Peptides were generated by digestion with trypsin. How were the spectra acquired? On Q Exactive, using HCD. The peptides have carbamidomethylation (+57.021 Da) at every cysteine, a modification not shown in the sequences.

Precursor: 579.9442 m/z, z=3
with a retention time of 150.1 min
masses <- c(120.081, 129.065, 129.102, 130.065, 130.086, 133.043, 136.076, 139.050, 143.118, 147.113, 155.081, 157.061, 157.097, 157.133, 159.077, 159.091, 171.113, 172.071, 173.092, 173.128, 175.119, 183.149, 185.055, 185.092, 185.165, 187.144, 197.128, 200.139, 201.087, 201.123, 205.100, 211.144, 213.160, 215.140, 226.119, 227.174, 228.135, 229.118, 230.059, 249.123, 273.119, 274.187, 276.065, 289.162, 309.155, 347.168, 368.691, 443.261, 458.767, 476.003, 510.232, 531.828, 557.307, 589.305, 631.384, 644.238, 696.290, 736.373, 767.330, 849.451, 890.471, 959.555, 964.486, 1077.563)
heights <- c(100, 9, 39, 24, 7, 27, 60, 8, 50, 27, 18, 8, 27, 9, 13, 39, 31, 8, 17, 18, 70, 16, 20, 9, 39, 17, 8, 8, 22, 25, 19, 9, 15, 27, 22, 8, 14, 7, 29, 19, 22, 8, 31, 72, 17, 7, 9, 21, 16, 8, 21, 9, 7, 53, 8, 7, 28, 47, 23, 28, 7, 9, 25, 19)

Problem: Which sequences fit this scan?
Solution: CDTGNILDIFGKDNR (confidence 0.99)

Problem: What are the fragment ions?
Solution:
  175.119 y1
  289.162 y2
  589.305 y5
  736.373 y6
  368.691 y6++
  849.451 y7
  964.486 y8
  1077.563 y9
  276.065 b2
  644.238 b6-NH3
  133.043 a1
  273.119 internal TGN
  120.081 F immonium